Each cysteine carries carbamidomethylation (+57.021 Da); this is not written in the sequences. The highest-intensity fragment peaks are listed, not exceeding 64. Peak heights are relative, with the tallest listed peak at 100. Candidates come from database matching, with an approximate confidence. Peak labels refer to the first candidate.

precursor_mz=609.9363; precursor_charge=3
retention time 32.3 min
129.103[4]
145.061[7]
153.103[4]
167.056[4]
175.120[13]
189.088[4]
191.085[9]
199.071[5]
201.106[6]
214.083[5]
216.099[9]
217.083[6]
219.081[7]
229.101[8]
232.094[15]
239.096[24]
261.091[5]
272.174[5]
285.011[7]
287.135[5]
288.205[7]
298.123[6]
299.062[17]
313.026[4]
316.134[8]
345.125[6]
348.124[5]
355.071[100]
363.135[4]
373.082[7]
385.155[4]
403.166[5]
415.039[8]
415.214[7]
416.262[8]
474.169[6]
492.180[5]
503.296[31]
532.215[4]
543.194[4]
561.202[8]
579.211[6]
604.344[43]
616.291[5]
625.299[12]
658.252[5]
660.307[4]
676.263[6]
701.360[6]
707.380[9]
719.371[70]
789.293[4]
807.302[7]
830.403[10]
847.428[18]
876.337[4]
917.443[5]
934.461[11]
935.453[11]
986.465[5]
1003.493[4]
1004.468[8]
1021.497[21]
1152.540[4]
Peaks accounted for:
y1: 175.120
y2: 288.205
y3: 416.262
y4: 503.296
y5: 604.344
y6: 719.371
y7: 847.428
y8: 934.461
y9: 1021.497
y10: 1152.540
y11 2+: 625.299
b2: 145.061
b3: 232.094
b4: 363.135
b5: 492.180
b6: 579.211
b7: 676.263
b8: 807.302
y6-H2O: 701.360
y7-NH3: 830.403
y7-H2O 2+: 415.214
y8-NH3: 917.443
y9-H2O: 1003.493
y9-NH3: 1004.468
y11-H2O 2+: 616.291
y12-NH3 2+: 660.307
b3-H2O: 214.083
b4-H2O: 345.125
b5-H2O: 474.169
b6-H2O: 561.202
b7-H2O: 658.252
b8-H2O: 789.293
internal-TS: 189.088
internal-SM-CO: 191.085
internal-Q[Deamidated]S-H2O: 199.071
internal-PM-CO: 201.106
internal-SQ: 216.099
internal-Q[Deamidated]S: 217.083
internal-SM: 219.081
internal-PM: 229.101
internal-MQ[Deamidated]: 261.091
internal-SPM-H2O: 298.123
internal-SPM: 316.134
internal-SMQ[Deamidated]: 348.124
internal-SPMS: 403.166
First choice: SGSMQ[Deamidated]SPMSSQDTSQLR, almost certain
Modifications: deamidation on Q5 | Chemical formula: C70H118N22O31S2 | Monoisotopic mass: 1826.7775 Da | Precursor mass error: +5.2 ppm | Intensity explained: 66% | Source protein: von Willebrand factor A domain-containing protein 5A (VWA5A, O00534) | Observed mass: 1826.787 Da | Order not fixed by the main ion series: S1-G2

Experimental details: The sample is from Homo sapiens. The proteins underwent trypsin digestion. Note that fragmentation was by HCD.